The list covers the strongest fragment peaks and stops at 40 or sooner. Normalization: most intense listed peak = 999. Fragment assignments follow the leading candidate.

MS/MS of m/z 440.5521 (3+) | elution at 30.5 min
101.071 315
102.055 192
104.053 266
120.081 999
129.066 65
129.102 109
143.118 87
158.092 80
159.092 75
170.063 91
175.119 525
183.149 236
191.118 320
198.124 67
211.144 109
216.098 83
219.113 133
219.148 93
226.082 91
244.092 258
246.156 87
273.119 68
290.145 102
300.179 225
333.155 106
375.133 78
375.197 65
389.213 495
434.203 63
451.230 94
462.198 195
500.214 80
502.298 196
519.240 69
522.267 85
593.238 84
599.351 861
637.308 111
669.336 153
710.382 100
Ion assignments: y1 +R 175.119; y2 +D 290.145; y3 +V 389.213; y4 +I 502.298; y5 +P 599.351; y5(2+) 300.179; b2 +AF 219.113; b3 +N 333.155; b4 +E 462.198; b5 +M 593.238; y1-NH3 158.092; y2-NH3 273.119; y6-NH3 710.382; a2 191.118; a4 434.203; PI-CO internal 183.149; PI internal 211.144; NE-CO internal 216.098; NE-H2O internal 226.082; NE internal 244.092; NEM internal 375.133; imm(Q) 101.071; imm(E) 102.055; imm(M) 104.053; imm(F) 120.081
Shortlist:
1. AFNEMQPIVDR [secure, 99%]
Modifications: none; Elemental formula: C57H90N16O18S; Monoisotopic mass: 1318.6340 Da; Matched intensity: 82%; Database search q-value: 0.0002; Observed mass: 1318.634 Da; Residues the ladder does not order: A1-F2

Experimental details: Sample conditions: method: data-dependent acquisition. The protein sample was treated with trypsin for digestion. Precursors were fragmented using HCD.